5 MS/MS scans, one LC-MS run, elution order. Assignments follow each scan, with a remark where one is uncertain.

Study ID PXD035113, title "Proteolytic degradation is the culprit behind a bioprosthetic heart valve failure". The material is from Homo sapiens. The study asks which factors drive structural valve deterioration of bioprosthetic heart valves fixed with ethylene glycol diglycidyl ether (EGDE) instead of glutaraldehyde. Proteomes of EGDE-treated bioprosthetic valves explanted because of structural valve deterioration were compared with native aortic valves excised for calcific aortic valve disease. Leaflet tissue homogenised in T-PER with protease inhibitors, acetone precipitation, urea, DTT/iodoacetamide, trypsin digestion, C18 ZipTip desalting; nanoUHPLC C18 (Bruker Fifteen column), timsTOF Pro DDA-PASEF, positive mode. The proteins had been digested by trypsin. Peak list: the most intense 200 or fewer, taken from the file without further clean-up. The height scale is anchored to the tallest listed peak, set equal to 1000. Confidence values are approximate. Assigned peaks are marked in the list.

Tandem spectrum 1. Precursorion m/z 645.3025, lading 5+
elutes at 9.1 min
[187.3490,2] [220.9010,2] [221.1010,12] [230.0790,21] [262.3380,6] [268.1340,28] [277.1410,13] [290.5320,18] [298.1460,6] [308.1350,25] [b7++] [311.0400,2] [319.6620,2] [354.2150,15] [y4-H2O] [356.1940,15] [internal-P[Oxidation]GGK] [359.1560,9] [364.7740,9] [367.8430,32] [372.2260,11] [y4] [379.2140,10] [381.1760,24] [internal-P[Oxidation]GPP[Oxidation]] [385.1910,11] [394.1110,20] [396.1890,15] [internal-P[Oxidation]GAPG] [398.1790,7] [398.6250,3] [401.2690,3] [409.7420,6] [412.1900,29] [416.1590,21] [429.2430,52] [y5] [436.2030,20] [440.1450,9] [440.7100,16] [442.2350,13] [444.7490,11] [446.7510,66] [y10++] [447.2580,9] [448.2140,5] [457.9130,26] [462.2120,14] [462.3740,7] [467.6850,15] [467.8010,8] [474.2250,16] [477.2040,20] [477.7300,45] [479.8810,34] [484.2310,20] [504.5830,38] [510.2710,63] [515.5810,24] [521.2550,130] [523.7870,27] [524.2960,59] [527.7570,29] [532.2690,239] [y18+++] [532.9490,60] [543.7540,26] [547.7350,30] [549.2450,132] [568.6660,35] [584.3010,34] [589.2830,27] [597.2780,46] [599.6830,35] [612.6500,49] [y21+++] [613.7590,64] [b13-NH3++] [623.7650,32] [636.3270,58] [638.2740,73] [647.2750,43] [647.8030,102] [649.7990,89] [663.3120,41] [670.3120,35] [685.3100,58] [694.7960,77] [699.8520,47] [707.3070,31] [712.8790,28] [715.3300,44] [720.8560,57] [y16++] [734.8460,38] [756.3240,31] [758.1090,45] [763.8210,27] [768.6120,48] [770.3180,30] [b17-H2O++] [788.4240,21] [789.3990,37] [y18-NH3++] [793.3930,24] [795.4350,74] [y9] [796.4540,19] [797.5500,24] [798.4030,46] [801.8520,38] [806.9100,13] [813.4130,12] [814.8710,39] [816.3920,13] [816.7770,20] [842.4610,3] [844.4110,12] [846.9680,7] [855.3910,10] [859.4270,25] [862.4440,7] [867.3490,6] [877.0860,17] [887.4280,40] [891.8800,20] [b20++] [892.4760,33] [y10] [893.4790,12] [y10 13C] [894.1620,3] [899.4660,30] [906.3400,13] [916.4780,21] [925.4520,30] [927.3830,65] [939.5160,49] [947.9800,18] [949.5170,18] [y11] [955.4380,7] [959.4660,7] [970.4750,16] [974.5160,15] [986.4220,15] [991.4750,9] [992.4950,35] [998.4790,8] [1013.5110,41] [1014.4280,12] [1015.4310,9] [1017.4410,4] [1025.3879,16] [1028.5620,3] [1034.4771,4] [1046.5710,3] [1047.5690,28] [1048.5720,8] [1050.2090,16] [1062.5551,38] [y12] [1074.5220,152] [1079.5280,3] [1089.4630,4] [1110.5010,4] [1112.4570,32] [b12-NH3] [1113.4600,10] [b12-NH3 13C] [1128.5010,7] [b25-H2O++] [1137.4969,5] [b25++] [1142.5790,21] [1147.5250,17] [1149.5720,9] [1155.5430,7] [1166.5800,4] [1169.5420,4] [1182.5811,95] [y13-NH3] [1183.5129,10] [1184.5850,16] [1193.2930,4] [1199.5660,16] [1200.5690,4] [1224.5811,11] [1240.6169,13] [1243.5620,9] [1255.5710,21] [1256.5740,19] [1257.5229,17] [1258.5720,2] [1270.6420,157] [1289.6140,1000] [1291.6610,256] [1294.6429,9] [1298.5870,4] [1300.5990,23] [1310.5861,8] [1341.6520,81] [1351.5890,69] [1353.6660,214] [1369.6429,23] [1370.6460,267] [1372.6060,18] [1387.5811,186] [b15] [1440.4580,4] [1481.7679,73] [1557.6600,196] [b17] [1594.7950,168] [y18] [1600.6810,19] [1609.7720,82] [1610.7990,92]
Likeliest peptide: DGSP[Oxidation]GGKGDRGENGSP[Oxidation]GAPGAP[Oxidation]GHP[Oxidation]GPP[Oxidation]GPVGPAGK
Confidence: 0.20
Lower-ranked matches: DGSP[Oxidation]GGKGDRGENGSPGAP[Oxidation]GAP[Oxidation]GHP[Oxidation]GPP[Oxidation]GPVGPAGK (confidence 0.10)
The fragments leave the site open.

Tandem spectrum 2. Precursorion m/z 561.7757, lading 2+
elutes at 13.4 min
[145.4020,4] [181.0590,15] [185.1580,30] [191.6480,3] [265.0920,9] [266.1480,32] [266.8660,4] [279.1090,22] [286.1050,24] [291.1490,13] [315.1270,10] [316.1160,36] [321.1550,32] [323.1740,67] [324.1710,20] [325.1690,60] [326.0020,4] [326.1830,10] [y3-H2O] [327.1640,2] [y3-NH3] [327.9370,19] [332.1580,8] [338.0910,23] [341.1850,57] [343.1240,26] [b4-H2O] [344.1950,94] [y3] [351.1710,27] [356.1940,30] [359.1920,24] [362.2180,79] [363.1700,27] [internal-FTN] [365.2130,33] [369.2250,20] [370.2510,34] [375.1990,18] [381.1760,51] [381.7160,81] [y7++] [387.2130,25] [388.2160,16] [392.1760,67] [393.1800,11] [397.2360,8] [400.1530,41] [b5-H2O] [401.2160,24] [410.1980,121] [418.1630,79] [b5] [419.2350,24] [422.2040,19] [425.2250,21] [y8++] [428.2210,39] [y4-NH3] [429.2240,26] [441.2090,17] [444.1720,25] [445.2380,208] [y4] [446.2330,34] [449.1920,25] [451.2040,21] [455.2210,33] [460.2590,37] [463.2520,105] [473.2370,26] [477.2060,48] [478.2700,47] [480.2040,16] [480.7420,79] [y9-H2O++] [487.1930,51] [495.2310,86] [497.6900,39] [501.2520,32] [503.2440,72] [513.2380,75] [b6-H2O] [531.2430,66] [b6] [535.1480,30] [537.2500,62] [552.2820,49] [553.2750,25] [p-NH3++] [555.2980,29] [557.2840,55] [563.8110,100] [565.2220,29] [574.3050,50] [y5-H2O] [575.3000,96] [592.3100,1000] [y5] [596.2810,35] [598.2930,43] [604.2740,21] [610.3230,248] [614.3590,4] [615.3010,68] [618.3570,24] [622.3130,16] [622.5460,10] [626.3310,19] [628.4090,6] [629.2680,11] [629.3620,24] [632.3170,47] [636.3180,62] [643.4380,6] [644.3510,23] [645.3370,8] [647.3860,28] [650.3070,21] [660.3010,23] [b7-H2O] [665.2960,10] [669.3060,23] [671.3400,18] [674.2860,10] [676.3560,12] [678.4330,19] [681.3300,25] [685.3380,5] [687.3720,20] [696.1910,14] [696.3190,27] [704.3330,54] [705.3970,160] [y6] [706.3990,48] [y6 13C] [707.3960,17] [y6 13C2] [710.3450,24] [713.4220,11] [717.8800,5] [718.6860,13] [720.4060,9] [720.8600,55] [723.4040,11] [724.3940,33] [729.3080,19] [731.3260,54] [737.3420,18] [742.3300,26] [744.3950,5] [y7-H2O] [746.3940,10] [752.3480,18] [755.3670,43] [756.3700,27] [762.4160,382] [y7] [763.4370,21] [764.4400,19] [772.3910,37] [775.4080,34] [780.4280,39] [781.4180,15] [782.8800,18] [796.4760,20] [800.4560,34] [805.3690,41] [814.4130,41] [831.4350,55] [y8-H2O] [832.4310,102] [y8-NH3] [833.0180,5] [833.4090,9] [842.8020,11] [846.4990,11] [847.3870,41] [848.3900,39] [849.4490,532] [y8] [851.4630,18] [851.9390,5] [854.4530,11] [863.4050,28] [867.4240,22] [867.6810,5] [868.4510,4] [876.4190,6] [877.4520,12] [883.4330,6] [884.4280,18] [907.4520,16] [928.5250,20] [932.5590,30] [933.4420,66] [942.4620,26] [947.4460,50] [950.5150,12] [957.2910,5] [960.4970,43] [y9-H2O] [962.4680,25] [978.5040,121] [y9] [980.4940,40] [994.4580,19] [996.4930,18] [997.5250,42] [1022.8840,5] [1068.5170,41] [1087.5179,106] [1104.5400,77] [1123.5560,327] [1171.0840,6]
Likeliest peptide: GSESGIFTNT[Dehydrated]K
Confidence: 0.75
Lower-ranked matches: GSESGIFT[Dehydrated]NTK (confidence 0.10)
The fragments leave the site open.
Species: Homo sapiens

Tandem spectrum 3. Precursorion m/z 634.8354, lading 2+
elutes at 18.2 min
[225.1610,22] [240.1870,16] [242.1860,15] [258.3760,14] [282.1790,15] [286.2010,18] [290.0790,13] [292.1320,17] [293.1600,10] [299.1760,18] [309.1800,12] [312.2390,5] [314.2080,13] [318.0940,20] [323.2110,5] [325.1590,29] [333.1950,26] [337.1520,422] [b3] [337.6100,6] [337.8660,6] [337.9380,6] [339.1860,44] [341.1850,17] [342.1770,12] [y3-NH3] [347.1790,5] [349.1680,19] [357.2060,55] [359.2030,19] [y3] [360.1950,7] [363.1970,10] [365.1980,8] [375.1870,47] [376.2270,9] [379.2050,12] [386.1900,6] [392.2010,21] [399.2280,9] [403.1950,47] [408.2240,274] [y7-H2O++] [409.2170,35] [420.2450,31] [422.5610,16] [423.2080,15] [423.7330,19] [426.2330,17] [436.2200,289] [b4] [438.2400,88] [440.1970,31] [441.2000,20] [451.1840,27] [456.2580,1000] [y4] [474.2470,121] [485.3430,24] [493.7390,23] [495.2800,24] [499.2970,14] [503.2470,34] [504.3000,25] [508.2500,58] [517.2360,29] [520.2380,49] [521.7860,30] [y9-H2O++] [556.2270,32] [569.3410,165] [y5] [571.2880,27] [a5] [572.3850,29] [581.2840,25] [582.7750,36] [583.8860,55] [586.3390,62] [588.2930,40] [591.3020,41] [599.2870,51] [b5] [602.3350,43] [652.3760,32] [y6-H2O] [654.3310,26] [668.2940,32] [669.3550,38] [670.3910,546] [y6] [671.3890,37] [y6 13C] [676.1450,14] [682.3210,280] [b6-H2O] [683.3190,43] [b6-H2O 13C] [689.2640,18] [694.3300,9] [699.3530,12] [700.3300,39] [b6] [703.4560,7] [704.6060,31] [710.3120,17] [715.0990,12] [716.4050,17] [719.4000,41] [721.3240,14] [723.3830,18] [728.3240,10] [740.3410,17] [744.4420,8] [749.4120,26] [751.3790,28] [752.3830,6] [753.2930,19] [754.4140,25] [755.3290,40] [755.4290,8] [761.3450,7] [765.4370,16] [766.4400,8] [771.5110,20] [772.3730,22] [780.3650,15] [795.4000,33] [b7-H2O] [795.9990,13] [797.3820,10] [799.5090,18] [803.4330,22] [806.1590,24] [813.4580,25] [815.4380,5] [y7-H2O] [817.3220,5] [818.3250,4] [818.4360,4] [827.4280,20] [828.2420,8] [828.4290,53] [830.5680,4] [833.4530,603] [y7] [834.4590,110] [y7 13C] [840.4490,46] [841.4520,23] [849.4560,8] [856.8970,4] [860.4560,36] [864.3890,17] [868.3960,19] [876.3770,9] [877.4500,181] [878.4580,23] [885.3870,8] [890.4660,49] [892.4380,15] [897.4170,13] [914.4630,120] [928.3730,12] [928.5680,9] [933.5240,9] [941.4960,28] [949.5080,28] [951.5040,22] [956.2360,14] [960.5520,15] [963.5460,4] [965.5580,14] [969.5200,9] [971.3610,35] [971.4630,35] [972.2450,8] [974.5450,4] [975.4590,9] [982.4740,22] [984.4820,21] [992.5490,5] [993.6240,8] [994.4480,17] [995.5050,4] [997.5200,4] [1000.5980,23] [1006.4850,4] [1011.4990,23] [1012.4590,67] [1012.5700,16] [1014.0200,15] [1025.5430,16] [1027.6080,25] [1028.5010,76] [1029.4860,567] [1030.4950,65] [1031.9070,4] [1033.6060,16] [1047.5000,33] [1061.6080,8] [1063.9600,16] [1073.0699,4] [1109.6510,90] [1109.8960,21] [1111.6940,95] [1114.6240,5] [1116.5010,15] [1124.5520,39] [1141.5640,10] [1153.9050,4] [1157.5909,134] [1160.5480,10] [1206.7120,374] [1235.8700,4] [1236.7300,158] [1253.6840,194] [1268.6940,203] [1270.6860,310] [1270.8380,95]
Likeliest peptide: [Glu->pyro-Glu]-EPQVYTLPPSR
Confidence: 0.70
Lower-ranked matches: -

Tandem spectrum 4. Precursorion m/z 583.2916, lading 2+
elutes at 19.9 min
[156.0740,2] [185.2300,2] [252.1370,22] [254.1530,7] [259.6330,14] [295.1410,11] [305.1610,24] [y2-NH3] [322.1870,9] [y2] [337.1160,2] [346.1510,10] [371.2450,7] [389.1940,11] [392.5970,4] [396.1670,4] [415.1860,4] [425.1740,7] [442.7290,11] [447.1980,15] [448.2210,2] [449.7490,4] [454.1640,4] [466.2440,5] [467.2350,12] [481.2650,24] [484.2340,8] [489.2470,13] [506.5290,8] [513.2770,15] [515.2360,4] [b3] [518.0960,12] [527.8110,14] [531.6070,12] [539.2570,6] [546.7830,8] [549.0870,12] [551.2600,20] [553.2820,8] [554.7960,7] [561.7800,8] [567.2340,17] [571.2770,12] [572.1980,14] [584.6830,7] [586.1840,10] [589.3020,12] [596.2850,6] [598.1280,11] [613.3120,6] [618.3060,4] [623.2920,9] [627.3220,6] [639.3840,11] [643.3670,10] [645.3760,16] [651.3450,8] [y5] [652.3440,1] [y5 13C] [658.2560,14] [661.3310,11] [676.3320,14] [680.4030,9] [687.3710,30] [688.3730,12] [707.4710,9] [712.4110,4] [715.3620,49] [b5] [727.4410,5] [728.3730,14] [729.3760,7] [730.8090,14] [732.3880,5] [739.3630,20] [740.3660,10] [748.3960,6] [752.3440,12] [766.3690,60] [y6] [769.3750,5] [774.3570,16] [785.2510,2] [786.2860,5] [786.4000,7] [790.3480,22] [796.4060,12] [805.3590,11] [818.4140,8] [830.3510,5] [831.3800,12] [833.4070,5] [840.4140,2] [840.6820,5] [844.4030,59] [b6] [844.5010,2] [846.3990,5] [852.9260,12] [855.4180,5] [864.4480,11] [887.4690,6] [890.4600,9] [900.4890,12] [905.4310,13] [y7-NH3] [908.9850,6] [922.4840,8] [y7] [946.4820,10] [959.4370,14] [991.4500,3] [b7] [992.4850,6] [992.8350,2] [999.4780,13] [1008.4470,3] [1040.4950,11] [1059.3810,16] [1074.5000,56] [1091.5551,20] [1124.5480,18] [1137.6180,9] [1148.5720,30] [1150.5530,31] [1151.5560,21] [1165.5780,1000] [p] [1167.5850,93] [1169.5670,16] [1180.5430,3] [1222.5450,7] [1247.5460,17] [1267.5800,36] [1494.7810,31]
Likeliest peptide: [Carbamidomethyl]-WRDSLEFR
Confidence: 0.30
Lower-ranked matches: -

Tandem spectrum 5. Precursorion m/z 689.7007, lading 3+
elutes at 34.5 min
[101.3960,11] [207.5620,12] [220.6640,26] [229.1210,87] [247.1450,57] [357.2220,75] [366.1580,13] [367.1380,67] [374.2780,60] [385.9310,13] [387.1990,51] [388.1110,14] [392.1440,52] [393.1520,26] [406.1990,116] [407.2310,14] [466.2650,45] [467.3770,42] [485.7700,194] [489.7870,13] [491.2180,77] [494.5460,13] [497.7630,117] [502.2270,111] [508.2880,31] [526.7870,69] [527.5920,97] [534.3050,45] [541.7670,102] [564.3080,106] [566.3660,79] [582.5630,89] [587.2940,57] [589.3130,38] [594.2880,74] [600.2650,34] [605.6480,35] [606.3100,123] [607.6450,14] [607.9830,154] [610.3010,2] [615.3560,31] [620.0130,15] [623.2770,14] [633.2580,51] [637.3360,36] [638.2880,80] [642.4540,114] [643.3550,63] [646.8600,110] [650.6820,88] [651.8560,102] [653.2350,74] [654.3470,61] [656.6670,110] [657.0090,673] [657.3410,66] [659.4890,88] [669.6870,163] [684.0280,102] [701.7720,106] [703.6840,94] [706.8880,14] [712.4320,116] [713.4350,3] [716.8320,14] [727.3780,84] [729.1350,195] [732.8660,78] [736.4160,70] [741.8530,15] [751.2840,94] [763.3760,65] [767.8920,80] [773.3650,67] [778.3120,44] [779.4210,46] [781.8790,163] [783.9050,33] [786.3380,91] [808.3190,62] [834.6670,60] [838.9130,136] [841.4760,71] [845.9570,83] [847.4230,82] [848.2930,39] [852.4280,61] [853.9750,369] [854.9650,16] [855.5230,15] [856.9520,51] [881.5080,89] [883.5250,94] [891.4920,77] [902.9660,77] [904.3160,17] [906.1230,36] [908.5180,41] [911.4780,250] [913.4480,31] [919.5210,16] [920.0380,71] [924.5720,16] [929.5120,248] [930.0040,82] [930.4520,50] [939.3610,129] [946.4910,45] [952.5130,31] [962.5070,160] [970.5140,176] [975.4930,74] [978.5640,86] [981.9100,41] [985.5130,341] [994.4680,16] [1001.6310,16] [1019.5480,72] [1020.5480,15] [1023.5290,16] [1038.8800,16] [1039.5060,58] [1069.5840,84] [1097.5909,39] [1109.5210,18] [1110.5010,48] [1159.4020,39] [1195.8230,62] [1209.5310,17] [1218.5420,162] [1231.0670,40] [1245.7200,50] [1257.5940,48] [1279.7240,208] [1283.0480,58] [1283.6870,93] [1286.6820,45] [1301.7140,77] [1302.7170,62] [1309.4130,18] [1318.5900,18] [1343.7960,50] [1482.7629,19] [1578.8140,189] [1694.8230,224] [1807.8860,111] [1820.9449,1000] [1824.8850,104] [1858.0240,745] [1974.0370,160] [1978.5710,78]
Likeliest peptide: unidentified